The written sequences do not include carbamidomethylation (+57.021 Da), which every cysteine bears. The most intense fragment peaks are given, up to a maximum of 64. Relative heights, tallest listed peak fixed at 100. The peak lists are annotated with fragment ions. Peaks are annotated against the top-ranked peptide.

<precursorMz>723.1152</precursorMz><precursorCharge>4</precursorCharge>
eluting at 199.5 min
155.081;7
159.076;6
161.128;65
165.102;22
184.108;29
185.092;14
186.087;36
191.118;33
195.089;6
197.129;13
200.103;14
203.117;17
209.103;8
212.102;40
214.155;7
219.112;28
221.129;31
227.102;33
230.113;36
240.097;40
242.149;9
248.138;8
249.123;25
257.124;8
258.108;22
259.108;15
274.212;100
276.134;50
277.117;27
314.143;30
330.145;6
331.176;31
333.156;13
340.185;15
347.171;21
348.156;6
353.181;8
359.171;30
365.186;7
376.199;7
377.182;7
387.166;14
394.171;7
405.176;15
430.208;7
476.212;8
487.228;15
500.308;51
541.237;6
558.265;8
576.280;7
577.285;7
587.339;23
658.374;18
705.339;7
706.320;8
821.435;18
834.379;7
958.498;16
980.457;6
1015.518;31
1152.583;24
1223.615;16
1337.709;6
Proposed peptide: unknown
Precursor neutral mass: 2888.432 Da

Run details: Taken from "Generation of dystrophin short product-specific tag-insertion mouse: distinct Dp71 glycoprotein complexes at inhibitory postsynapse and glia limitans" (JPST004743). Organism: Mus musculus. The study built a mouse with a hemagglutinin (HA) tag inserted specifically into the short dystrophin product Dp71, to follow native Dp71 expression in the brain. Anti-HA pull-downs were used to find Dp71 binding partners in synaptic and glial complexes. The one run deposited comes from the tag-insertion (transgenic) mouse. Protease for the digest: trypsin. How were the spectra acquired? On Q Exactive, using HCD.